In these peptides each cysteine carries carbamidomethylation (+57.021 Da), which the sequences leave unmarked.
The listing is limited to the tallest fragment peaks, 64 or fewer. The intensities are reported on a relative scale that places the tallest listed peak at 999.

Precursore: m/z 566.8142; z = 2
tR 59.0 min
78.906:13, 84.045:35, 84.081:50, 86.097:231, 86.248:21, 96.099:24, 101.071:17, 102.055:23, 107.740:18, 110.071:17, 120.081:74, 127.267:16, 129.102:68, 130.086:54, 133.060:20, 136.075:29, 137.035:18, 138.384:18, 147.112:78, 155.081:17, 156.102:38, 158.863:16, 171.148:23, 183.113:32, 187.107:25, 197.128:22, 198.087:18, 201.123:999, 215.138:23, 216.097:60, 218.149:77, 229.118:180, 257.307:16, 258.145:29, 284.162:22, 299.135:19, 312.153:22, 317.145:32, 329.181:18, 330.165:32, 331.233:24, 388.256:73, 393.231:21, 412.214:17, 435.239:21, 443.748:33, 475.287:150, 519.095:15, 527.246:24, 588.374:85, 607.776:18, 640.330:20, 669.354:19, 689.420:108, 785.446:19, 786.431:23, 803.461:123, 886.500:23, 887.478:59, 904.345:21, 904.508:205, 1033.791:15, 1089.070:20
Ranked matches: {"DITNTLSGLAK": "99%"}
Formula: C48H85N13O18
Mass error: +0.3 ppm
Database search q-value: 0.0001
Protein's organism: Aspergillus brasiliensis
Fragment annotation:
a2: 201.123
imm(L/I): 86.097
y9: 904.508
b2: 229.118
y5: 475.287
y8: 803.461
y7: 689.420
y6: 588.374
y1: 147.112
y2: 218.149
y4: 388.256
y1-H2O: 129.102
internal-TN: 216.097
y9-NH3: 887.478
y1-NH3: 130.086
imm(K-NH3): 84.081
y9-H2O^2: 443.748
b3: 330.165
internal-TNT: 317.145
internal-LSG: 258.145
b5-H2O: 527.246
y3: 331.233
internal-IT: 215.138
y9-H2O: 886.500
y8-NH3: 786.431
b3-H2O: 312.153
internal-IT-H2O: 197.128
y8-H2O^2: 393.231
b6-H2O: 640.330
internal-TNT-H2O: 299.135
y8-H2O: 785.446
internal-ITN: 329.181
internal-TN-H2O: 198.087

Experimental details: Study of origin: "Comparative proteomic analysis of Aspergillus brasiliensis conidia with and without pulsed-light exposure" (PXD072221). The biological source of the sample is Aspergillus brasiliensis CBS 101740. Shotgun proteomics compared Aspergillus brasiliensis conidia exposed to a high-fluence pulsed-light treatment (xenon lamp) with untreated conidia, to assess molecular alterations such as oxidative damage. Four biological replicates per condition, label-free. Proteins briefly migrated in SDS-PAGE, excised as a single band, cysteines alkylated, trypsin digested; label-free LC-MS/MS on a Q Exactive HF. Sample details: strain: CBS 101740; material: conidia; treatment: untreated control; dose: 0 J/cm2. Digestion of the proteins employed trypsin. For these measurements the instrument was Q Exactive HF.